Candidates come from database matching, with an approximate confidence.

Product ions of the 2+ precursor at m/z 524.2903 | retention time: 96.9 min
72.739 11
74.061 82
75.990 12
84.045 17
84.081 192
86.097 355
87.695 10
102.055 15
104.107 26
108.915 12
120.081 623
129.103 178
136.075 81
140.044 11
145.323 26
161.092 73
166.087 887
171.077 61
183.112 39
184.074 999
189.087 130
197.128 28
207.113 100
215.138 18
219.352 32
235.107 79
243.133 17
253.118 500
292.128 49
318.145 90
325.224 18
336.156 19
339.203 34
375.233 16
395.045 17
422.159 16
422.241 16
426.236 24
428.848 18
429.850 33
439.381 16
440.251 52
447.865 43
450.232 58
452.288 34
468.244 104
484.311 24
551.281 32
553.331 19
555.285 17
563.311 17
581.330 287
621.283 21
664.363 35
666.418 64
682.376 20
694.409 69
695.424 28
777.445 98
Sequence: [-17.0265]-QVKELLTSF
Conf.: 99%
Calculated mass: 1046.5648 Da; Bond coverage: 6 of 8; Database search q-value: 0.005; Observed mass: 1046.566 Da; Order not fixed by the main ion series: Q1-K3
Fragment annotation: [(166.087, "y1"), (120.081, "Imm-F"), (253.118, "y2"), (86.097, "Imm-L/I"), (581.330, "b5"), (84.081, "Imm-K-NH3"), (189.087, "int(TS)"), (468.244, "b4"), (777.445, "b7-H2O"), (74.061, "Imm-T"), (235.107, "y2-H2O"), (161.092, "int(TS-CO)"), (694.409, "b6"), (666.418, "a6"), (171.077, "int(TS-H2O)"), (450.232, "b4-H2O"), (440.251, "a4"), (183.112, "a2"), (339.203, "b3"), (197.128, "int(LT-H2O)"), (484.311, "int(KELL)"), (553.331, "a5"), (336.156, "y3-H2O"), (215.138, "int(LT)"), (84.045, "a1"), (243.133, "int(EL)"), (102.055, "Imm-E")]

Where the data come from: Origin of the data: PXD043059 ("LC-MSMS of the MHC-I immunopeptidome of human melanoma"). Sample: Homo sapiens. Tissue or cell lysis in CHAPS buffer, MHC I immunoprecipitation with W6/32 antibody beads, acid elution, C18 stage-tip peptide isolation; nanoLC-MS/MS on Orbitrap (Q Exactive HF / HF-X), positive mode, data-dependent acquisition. Sample conditions: extract: MHC class I immunoprecipitated peptides. No protease was used to prepare these peptides.